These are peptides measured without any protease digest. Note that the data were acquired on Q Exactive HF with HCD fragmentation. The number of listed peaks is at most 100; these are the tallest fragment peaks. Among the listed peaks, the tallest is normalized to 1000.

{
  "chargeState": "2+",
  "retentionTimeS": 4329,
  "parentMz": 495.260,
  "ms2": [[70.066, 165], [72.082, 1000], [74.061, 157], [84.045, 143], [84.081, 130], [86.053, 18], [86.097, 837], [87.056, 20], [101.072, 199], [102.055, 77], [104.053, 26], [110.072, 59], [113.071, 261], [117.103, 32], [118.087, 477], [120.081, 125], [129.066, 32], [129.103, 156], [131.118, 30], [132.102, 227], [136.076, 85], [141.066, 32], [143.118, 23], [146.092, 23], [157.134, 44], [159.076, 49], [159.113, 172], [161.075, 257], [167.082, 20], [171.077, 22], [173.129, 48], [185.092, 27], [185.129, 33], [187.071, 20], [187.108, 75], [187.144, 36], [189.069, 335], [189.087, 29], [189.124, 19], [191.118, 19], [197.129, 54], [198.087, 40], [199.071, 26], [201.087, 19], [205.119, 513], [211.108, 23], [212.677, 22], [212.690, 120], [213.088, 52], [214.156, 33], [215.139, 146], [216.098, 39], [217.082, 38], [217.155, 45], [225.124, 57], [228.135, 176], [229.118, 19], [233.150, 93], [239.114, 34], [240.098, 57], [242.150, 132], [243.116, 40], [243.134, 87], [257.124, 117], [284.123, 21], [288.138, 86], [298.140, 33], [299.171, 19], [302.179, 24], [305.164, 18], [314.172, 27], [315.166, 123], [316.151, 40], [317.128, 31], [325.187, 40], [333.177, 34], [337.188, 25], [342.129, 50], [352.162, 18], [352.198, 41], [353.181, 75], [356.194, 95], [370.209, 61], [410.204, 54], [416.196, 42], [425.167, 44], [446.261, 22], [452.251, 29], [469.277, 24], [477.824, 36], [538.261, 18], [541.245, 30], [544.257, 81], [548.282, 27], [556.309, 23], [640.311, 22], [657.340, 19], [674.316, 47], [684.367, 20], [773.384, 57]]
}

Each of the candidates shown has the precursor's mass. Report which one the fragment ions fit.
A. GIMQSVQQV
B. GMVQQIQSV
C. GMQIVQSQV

B (GMVQQIQSV). Matches (b and y ions) = 1 for A, 9 for B and 5 for C.

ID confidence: very high
Peak annotations: 118.087 -> y1 +V; 205.119 -> y2 +S; 333.177 -> y3 +Q; 446.261 -> y4 +I; 189.069 -> b2 +GM; 288.138 -> b3 +V; 416.196 -> b4 +Q; 544.257 -> b5 +Q; 657.340 -> b6 +I; 187.108 -> y2-H2O; 315.166 -> y3-H2O; 316.151 -> y3-NH3; 556.309 -> y5-H2O; 684.367 -> y6-H2O; 640.311 -> b6-NH3; 161.075 -> a2; 198.087 -> int. QS-H2O; 214.156 -> int. QI-CO; 216.098 -> int. QS; 228.135 -> int. VQ; 242.150 -> int. QI; 257.124 -> int. QQ; 356.194 -> int. VQQ; 370.209 -> int. QQI; 469.277 -> int. VQQI; 72.082 -> V immonium; 84.045 -> Q-NH3 immonium; 86.097 -> L/I immonium; 101.072 -> Q immonium; 104.053 -> M immonium